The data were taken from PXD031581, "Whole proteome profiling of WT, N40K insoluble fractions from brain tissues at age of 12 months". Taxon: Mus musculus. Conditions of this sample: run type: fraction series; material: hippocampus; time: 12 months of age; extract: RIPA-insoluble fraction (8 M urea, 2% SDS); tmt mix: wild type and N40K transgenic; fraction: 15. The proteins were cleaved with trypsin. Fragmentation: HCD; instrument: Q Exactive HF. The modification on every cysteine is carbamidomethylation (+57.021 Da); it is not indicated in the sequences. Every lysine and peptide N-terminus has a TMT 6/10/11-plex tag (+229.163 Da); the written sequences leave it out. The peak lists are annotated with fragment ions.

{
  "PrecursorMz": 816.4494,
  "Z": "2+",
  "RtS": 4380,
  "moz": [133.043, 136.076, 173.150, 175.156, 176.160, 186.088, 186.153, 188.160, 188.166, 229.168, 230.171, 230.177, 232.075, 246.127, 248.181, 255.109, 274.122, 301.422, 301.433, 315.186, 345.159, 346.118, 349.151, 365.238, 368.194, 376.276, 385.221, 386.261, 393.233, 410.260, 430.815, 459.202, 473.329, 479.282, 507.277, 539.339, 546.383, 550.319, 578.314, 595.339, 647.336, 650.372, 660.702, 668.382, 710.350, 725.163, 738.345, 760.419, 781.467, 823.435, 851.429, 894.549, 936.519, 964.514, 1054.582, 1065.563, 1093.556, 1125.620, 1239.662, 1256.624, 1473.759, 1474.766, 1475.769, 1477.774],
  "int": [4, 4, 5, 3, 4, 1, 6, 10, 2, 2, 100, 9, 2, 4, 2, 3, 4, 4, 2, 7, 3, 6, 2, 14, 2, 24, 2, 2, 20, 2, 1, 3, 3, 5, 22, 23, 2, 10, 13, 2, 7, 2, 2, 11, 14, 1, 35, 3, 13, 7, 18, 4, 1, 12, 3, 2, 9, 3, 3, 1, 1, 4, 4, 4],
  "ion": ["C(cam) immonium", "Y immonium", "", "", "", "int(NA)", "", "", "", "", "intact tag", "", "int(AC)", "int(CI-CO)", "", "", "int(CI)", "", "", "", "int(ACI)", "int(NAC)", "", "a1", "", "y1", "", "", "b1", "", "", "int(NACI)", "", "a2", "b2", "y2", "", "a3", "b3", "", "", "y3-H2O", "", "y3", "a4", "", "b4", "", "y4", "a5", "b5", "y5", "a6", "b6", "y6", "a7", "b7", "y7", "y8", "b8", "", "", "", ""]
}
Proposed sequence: YNACILEYK (0.99)
PTMs: only the fixed ones
Chemical formula: C69[13C]8H120N14[15N]2O20S
Monoisotopic mass: 1630.8795 Da
Share of listed intensity explained: 80%
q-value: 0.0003
Taxon: Mus musculus
Residues the ladder does not order: none